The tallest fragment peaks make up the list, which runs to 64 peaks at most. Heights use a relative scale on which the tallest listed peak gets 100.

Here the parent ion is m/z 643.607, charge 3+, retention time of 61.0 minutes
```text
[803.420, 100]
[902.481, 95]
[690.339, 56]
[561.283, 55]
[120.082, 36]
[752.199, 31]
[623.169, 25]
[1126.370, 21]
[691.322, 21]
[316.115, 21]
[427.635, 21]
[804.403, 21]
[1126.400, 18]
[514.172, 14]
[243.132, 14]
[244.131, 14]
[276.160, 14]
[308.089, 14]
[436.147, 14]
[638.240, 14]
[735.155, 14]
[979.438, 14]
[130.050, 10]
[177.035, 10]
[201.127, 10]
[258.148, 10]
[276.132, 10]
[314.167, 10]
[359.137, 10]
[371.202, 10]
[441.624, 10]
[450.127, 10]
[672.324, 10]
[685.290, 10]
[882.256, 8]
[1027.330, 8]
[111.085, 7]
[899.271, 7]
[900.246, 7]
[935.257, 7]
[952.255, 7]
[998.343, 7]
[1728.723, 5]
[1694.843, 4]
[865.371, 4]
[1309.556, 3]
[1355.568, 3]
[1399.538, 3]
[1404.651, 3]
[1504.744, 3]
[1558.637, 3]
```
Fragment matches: 276.160 = y2 +EK, 561.283 = y5 +ADV, 690.339 = y6 +E, 803.420 = y7 +L, 902.481 = y8 +V, 752.199 = b4, 899.271 = b5 +F, 1027.330 = b6 +Q, 1126.400 = b7 +V, 258.148 = y2-H2O, 672.324 = y6-H2O, 882.256 = b5-NH3, 316.115 = EAD internal, 120.082 = imm F
Ranked matches: {"NC(gsh)DNFQVLEADVEK": "probable, 85%"}
Modified residues: glutathionylation on C2
Monoisotopic mass: 1927.7928 Da
Neutral mass: 1927.799 Da

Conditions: Sample details: organism: Physcomitrella patens. Protease: trypsin. Which instrument? TripleTOF 5600.